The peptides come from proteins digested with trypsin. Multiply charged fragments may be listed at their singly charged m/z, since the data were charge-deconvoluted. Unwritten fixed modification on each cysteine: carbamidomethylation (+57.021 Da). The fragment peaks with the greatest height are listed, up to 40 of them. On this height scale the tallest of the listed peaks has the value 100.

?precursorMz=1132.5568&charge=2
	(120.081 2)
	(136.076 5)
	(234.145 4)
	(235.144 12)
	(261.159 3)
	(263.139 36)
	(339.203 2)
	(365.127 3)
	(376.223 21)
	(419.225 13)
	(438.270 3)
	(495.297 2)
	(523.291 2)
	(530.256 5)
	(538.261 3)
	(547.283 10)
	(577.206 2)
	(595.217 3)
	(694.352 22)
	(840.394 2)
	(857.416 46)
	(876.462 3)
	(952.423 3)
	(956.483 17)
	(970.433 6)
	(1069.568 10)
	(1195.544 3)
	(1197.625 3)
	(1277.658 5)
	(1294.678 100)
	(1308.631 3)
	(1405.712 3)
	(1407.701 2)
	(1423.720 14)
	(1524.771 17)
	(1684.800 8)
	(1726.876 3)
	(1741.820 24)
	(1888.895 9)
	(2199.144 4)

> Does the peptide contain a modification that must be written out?
No reportable modification.

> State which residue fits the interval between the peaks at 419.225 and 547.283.
A residue mass of 128.059, that of glutamine (Q), matches the observed gap of 128.058.

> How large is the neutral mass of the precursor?
2263.099 Da = 2 × (m/z − 1.00728).

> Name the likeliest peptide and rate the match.
VYLFGCTEPQLVYFQGQSK (almost certain, 99%)

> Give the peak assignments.
234.145 (y2); 419.225 (y4); 547.283 (y5); 694.352 (y6); 857.416 (y7); 956.483 (y8); 1069.568 (y9); 1197.625 (y10); 1294.678 (y11); 1423.720 (y12); 1524.771 (y13); 1684.800 (y14); 1741.820 (y15); 1888.895 (y16); 263.139 (b2); 376.223 (b3); 523.291 (b4); 970.433 (b8); 1195.544 (b10); 1308.631 (b11); 1407.701 (b12); 530.256 (y5-NH3); 840.394 (y7-NH3); 1277.658 (y11-NH3); 1405.712 (y12-H2O); 952.423 (b8-H2O); 235.144 (a2); 495.297 (a4); 261.159 (LF internal); 339.203 (PQL internal); 365.127 (FGC internal); 438.270 (PQLV internal); 120.081 (F immonium); 136.076 (Y immonium)

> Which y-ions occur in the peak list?
y2, y4, y5, y6, y7, y8, y9, y10, y11, y12, y13, y14, y15 and y16.